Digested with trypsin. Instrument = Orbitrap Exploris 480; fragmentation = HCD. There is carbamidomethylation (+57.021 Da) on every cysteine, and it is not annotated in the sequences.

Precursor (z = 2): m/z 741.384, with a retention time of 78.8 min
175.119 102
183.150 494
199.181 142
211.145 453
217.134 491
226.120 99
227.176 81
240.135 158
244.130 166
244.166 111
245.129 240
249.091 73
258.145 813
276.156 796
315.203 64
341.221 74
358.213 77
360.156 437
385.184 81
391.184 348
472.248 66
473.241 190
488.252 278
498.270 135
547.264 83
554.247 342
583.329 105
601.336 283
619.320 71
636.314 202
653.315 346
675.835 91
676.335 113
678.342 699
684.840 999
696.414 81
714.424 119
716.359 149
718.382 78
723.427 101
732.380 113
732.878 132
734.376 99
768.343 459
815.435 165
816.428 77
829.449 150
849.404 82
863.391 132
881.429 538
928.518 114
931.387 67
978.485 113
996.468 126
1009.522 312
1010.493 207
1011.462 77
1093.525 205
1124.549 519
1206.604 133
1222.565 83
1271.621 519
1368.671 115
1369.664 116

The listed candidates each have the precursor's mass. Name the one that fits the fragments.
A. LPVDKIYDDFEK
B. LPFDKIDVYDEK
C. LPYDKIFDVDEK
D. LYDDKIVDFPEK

Answer B: LPFDKIDVYDEK.

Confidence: 99%
Interpreted peaks:
a2	183.15
b2	211.15
PF-CO internal	217.13
DK internal	244.13
PF internal	245.13
y2-H2O	258.15
y2	276.16
b3	358.21
PFD internal	360.16
y3	391.18
b4	473.24
PFDK internal	488.25
y4	554.25
b5-H2O	583.33
b5	601.34
y10++	636.31
y5	653.32
y11-H2O++	675.84
y11-H2O++ isotope	676.34
y11++	684.84
b6-H2O	696.41
b6	714.42
PFDKID internal	716.36
precursor-H2O++	732.38
precursor-H2O++ isotope	732.88
y6	768.34
b7	829.45
y7	881.43
b8	928.52
y8	1009.52
y9	1124.55
b10	1206.60
y10	1271.62
y11	1368.67
y11 isotope	1369.66